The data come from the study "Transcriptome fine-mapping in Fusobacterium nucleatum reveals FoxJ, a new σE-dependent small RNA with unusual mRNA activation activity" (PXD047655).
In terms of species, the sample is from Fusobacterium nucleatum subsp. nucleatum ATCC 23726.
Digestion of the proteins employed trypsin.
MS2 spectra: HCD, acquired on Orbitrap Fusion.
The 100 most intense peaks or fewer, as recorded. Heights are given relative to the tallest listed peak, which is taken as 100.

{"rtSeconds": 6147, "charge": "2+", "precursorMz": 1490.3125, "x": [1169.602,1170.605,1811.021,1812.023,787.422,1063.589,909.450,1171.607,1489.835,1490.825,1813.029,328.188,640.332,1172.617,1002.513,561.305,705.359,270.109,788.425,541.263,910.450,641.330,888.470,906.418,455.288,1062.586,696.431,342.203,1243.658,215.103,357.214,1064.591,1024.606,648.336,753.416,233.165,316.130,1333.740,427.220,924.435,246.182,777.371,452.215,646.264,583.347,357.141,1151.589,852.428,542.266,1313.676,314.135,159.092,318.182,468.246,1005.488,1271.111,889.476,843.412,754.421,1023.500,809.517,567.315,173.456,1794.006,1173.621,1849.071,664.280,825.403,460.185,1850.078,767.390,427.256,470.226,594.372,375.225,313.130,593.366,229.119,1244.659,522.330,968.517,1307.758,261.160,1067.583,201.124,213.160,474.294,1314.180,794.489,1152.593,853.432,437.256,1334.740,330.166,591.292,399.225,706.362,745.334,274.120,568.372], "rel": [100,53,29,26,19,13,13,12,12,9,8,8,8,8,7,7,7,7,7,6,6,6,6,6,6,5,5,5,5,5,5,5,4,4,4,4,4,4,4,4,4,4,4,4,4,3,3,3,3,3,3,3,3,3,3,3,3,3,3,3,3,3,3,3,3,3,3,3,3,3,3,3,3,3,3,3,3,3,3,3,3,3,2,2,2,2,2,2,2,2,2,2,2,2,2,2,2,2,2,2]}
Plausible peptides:
1. HFFNPAPVMKLVEIIAGLNTPTDIVDK, 70%
Annotation:
314.135 → int. PTD
328.188 → int. DIV
330.166 → int. TDI
342.203 → int. LVE
427.220 → int. PTDI
427.256 → int. EIIA
455.288 → int. LVEI
474.294 → y4
787.422 → y7
788.425 → y7 iso1
888.470 → y8
889.476 → y8 iso1
1002.513 → y9
1023.500 → b9-H2O
1151.589 → b10-H2O
1152.593 → b10-H2O iso1
1169.602 → b10
1170.605 → b10 iso1
1171.607 → b10 iso2
1172.617 → b10 iso3
1243.658 → y12
1244.659 → y12 iso1
1794.006 → y17-NH3
1811.021 → y17
1812.023 → y17 iso1
1813.029 → y17 iso2